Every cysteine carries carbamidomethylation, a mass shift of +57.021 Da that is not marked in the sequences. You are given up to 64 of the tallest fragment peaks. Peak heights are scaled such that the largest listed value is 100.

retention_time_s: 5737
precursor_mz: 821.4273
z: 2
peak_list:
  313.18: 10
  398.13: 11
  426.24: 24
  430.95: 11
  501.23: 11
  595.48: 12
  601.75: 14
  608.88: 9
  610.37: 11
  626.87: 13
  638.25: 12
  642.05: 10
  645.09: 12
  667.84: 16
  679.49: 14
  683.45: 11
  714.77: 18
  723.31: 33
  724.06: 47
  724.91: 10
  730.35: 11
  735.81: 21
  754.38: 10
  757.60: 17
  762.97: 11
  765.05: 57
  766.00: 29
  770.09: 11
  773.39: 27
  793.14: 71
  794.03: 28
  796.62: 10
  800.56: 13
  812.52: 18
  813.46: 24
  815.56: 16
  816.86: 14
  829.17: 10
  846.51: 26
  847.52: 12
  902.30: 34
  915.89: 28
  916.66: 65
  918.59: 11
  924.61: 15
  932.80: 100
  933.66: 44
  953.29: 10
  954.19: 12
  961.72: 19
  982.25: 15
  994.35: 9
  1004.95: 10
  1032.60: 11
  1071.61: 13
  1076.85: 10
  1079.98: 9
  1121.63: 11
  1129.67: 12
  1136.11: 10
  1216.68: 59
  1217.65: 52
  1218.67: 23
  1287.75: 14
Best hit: LPGSAPSWPSLVDTSK [55%]; something unlisted [45%]
Measured neutral mass: 1640.840 Da
Identified fragments: 1216.68: y11; 765.05: y15^2; 1217.65: y11+i; 846.51: y8; 426.24: b5; 812.52: precursor-H2O^2; 1287.75: y12; 847.52: y8+i; 1032.60: y9; 610.37: b7; 796.62: b8; 608.88: y11^2

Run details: Sampled organism(s): Homo sapiens. Conditions of this sample: strain: HEK293 Flp-In T-REx; material: centrosome-nucleus complexes; extract: streptavidin pull-down (BioID). Enzyme used for proteolysis: trypsin. How were the spectra acquired? On Orbitrap Fusion, using CID. Fragment m/z values are accurate only to about 0.5.